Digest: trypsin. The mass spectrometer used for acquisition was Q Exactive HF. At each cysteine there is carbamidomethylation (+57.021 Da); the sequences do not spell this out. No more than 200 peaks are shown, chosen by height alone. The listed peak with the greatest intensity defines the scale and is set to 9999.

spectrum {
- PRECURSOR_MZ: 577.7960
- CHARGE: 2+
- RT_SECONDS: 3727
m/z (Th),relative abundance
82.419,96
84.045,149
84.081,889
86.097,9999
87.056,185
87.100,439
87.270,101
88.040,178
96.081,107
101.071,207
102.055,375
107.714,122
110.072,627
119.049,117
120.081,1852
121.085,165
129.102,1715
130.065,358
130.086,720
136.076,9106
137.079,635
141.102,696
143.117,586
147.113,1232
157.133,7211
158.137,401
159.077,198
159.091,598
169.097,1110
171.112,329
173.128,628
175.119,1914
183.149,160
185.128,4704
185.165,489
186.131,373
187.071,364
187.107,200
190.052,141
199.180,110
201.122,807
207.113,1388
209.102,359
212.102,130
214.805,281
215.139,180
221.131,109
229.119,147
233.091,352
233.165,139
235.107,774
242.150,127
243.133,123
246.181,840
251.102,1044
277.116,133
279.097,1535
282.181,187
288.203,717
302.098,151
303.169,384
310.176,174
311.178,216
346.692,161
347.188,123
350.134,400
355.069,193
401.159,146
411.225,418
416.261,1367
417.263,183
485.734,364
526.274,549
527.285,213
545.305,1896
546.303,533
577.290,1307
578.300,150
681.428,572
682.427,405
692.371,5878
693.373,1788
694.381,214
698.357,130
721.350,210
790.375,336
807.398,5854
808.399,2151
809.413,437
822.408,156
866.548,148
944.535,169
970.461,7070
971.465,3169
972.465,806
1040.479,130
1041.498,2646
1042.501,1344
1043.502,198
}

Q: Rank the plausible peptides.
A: {"LAYDFEQLR": 0.99}

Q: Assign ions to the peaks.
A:
175.119  y1+
288.203  y2+
416.261  y3+
545.305  y4+
692.371  y5+
346.692  y5++
807.398  y6+
970.461  y7+
485.734  y7++
1041.498  y8+
185.128  b2+
790.375  y6-NH3+
157.133  a2+
207.113  int. AY-CO
235.107  int. AY
242.150  int. QL
251.102  int. YD-CO
277.116  int. FE
279.097  int. YD
350.134  int. AYD
84.045  imm(E-H2O)
86.097  imm(L/I)
88.040  imm(D)
101.071  imm(Q)
102.055  imm(E)
120.081  imm(F)
136.076  imm(Y)
87.100  imm(L/I) isotope
121.085  imm(F) isotope
137.079  imm(Y) isotope
158.137  a2+ isotope
186.131  b2+ isotope
417.263  y3+ isotope
546.303  y4+ isotope
693.373  y5+ isotope
694.381  y5+ 2nd isotope
808.399  y6+ isotope
971.465  y7+ isotope
972.465  y7+ 2nd isotope
1042.501  y8+ isotope
1043.502  y8+ 2nd isotope

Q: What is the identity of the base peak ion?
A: m/z 86.097 corresponds to imm(L/I), i.e. the immonium ion of leucine or isoleucine.

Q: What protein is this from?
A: Membrane metallo-endopeptidase-like 1 (A0A7M7H6E2), residues 515 to 523.

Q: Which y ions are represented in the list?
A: y1, y2, y3, y4, y5, y6, y7 and y8.

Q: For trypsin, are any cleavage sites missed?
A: No, none.